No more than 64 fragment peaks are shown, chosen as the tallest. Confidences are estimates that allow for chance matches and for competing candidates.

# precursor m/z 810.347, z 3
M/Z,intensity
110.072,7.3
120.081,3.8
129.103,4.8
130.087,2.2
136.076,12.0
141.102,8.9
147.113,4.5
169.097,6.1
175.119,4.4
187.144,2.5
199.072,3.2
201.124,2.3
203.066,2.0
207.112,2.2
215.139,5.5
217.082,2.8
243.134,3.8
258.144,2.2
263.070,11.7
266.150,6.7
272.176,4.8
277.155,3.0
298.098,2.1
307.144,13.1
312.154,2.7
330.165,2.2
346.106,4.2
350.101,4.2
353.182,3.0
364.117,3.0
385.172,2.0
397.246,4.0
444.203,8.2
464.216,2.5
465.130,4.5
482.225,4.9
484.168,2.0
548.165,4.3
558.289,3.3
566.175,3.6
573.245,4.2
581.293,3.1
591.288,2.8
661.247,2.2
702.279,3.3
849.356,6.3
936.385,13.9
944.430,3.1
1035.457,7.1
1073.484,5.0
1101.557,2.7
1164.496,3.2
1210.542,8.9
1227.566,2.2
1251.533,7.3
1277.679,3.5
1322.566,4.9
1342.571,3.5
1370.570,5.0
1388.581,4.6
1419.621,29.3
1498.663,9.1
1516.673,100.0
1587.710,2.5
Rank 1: SDM(ox)DTLYAPPASEVSFEEHC(cam)K
Assignment confidence: 99%
PTMs: oxidation on M3 and carbamidomethylation on C20 | Calculated monoisotopic mass: 2428.0199 Da | Share of listed intensity explained: 82% | Bonds covered: 17 of 20 | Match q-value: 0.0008 | Neutral mass: 2428.019 Da
Assigned peaks: imm(H) = 110.072, imm(F) = 120.081, y1-H2O = 129.103, y1-NH3 = 130.087, imm(Y) = 136.076, AP-CO internal = 141.102, y1 = 147.113, AP internal = 169.097, TL-CO internal = 187.144, DT-H2O internal = 199.072, b2 = 203.066, TL internal = 215.139, DT internal = 217.082, DM(ox) internal = 263.070, APP internal = 266.150, LY internal = 277.155, HC(cam) internal = 298.098, y2 = 307.144, DTL-H2O internal = 312.154, DTL internal = 330.165, M(ox)DT-H2O internal = 346.106, b3 = 350.101, PPAS internal = 353.182, M(ox)DT internal = 364.117, PASE internal = 385.172, y3 = 444.203, b4 = 465.130, PPASE internal = 482.225, b5-H2O = 548.165, b5 = 566.175, y4 = 573.245, PPASEV internal = 581.293, b6-H2O = 661.247, y6 = 849.356, y7 = 936.385, y8 = 1035.457, y9 = 1164.496, y10 = 1251.533, y11 = 1322.566, y12 = 1419.621, y13-H2O = 1498.663, y13 = 1516.673, y14 = 1587.710

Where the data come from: Species listed for the study: Spodoptera frugiperda and Trichoplusia ni. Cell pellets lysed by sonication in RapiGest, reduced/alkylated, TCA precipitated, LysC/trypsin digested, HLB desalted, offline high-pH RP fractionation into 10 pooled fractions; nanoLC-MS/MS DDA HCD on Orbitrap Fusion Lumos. Conditions of this sample: strain: Sf21; material: cells; extract: tryptic peptides, high pH reversed-phase prefractionated; method: MaxQuant Andromeda peak list, HCD FTMS. Cleaved with trypsin. Charge deconvolution was applied to those fragments whose charge was readable.